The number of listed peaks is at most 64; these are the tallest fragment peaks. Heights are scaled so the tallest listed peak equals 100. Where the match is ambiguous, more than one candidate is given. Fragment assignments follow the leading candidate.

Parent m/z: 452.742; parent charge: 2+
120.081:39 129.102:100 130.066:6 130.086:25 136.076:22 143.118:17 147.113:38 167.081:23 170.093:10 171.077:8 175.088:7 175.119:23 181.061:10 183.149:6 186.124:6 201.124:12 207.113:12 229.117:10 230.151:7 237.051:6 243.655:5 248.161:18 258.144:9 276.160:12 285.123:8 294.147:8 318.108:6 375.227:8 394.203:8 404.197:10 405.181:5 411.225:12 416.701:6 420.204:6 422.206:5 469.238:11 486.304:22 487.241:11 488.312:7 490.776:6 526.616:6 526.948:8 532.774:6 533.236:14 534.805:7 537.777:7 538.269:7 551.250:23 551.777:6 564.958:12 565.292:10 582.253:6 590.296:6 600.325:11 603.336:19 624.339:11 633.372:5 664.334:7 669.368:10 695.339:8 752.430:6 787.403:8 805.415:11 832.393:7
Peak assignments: y1 +K = 147.113 | y2 +E = 276.160 | y3 +V = 375.227 | y4 +I = 488.312 | y5 +D = 603.336 | y6 +W[Oxidation] = 805.415 | y1-H2O = 129.102 | y1-NH3 = 130.086 | y2-H2O = 258.144 | y6-H2O = 787.403 | y6-H2O(2+) = 394.203
Shortlist:
1) VW[Oxidation]DIVEK (0.90)
PTMs: oxidation on W2 | Calculated monoisotopic mass: 903.4702 Da | Matched intensity: 31% | Backbone bonds with an ion: 6 of 6 | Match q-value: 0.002 | Protein match: Complement C3 (LOC127354389, A0A8C4HN87) | Protein positions: 603-609 | Organism: Dicentrarchus labrax | Neutral mass: 903.469 Da | Order not shown by the fragments: none

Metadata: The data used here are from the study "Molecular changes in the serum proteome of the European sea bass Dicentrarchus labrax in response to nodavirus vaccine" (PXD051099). The material is from Dicentrarchus labrax. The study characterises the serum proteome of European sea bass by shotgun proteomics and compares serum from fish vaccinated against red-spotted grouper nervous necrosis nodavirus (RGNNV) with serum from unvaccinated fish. Sample conditions: material: blood serum. The peptides come from proteins digested with trypsin. Acquisition was done on Orbitrap Exploris 480.